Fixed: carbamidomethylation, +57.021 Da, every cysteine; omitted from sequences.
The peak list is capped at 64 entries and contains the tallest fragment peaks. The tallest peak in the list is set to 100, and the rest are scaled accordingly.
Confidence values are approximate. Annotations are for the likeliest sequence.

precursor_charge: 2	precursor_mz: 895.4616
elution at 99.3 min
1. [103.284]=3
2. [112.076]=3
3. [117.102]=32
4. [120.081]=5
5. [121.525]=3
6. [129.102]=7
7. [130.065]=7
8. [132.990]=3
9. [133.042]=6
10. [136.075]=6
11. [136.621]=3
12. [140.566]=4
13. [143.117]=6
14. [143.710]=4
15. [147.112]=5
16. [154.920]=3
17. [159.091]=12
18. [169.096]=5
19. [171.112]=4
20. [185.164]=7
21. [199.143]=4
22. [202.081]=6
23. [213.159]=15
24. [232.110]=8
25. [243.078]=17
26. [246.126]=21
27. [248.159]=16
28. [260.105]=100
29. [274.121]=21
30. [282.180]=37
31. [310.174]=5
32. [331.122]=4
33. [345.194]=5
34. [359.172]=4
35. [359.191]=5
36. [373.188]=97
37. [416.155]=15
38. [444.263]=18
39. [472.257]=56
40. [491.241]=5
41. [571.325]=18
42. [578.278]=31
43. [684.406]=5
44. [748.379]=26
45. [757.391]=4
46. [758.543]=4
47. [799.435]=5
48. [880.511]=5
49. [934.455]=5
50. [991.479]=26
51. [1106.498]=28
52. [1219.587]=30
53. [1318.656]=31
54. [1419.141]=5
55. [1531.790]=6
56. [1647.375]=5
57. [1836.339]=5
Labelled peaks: 147.112 y_1 +K, 248.159 y_2 +T, 491.241 y_4 +NE, 578.278 y_5 +S, 748.379 y_7 +GI, 934.455 y_8 +W, 991.479 y_9 +G, 1106.498 y_10 +D, 1219.587 y_11 +I, 1318.656 y_12 +V, 260.105 b_2 +VC, 373.188 b_3 +L, 472.257 b_4 +V, 571.325 b_5 +V, 684.406 b_6 +I, 799.435 b_7 +D, 129.102 y_1-H2O, 359.191 y_3-H2O, 757.391 y_14-NH3++, 232.110 a_2, 345.194 a_3, 444.263 a_4, 143.117 internal GI-CO, 171.112 internal GI, 185.164 internal LV-CO, 199.143 internal VV, 202.081 internal SN, 213.159 internal LV, 246.126 internal CL-CO, 274.121 internal CL, 331.122 internal SNE, 416.155 internal DGWG, 133.042 Imm-C(cam), 159.091 Imm-W
Ranked matches: {"VCLVVIDGWGISNETK": "99%"}
Error: +0.3 ppm; Explained intensity: 79%; Bonds covered: 12 of 15; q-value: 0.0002; Neutral mass: 1788.909 Da; Order not fixed by the main ion series: V1-C2, G10-I11, N13-E14

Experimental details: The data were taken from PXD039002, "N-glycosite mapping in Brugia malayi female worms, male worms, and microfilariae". The sample originates from Brugia malayi. Sample details: material: whole worms; time: adult female; treatment: PNGase F deglycosylation in 18O water; extract: total tryptic peptides (no enrichment). The digest was prepared with trypsin. Which instrument and fragmentation? Q Exactive and HCD.